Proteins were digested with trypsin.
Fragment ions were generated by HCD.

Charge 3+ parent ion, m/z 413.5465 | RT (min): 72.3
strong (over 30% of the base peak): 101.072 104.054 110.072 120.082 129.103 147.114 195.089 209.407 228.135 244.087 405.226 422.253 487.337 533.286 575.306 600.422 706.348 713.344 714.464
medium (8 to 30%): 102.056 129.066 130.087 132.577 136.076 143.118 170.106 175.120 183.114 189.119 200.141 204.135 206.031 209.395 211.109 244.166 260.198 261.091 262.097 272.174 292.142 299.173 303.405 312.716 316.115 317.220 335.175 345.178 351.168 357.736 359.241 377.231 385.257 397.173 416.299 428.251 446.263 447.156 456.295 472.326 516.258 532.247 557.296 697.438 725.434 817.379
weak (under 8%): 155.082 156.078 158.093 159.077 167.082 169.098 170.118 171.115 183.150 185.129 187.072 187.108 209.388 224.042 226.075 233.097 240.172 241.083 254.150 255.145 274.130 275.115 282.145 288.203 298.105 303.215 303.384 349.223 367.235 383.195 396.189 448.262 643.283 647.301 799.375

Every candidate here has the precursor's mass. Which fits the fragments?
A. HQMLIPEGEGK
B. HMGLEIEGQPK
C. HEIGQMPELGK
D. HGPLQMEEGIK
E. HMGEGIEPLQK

D. Matched b and y ions per candidate: 2 for A, 2 for B, 4 for C, 10 for D and 1 for E.

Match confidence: firm, 99%
Assigned peaks: 110.072 (imm H), 405.226 (b4), 706.348 (y6), 129.103 (y1-H2O), 101.072 (imm Q), 575.306 (y5), 147.114 (y1), 533.286 (b5), 195.089 (b2), 104.054 (imm M), 817.379 (y7-NH3), 377.231 (a4), 317.220 (y3), 446.263 (y4), 316.115 (int(EEG)), 130.087 (y1-NH3), 557.296 (y5-H2O), 102.056 (imm E), 292.142 (b3), 260.198 (y2), 428.251 (y4-H2O), 447.156 (int(MEEG)), 516.258 (b5-NH3), 298.105 (int(EEG-H2O)), 647.301 (b6-NH3), 274.130 (b3-H2O)